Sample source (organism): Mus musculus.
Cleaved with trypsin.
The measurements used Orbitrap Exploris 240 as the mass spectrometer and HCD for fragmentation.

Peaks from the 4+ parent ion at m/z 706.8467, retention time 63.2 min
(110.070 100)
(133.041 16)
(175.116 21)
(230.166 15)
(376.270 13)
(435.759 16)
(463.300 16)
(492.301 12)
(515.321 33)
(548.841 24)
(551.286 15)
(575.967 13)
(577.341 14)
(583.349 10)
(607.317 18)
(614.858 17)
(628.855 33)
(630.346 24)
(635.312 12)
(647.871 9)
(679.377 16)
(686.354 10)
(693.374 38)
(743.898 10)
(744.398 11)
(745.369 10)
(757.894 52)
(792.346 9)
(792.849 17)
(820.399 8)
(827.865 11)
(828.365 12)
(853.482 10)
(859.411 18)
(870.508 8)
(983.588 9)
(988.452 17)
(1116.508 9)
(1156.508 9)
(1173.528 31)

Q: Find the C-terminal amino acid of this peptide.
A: The residue is arginine (R).

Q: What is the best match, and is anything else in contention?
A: [TMT6plex]-LREIELLC[Carbamidomethyl]Q[Deamidated]EHGQENDDLVQR (almost certain, 98%)

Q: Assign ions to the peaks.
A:
m/z 110.070: Imm-H
m/z 757.894: b10^2
m/z 693.374: b9^2
m/z 515.321: y4
m/z 628.855: b8^2
m/z 1173.528: y10
m/z 630.346: y5
m/z 548.841: b7^2
m/z 175.116: y1
m/z 859.411: y7
m/z 988.452: y8
m/z 435.759: b5^2
m/z 133.041: Imm-C(cam)
m/z 551.286: b11^3
m/z 230.166: tag ion
m/z 492.301: b6^2
m/z 853.482: b5-17
m/z 745.369: y6
m/z 1156.508: y10-17
m/z 1116.508: y9
m/z 983.588: b6
m/z 870.508: b5

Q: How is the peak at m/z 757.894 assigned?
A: The peak at m/z 757.894 is the ion b10^2, which here means the first 10 residues (LREIELLCQE), charge 2+.

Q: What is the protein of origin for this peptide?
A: Microtubule-associated protein RP/EB family member 2 (Mapre2, Q8R001), residues 271 to 291.

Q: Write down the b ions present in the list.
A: b5, b6, b7, b8, b9, b10 and b11.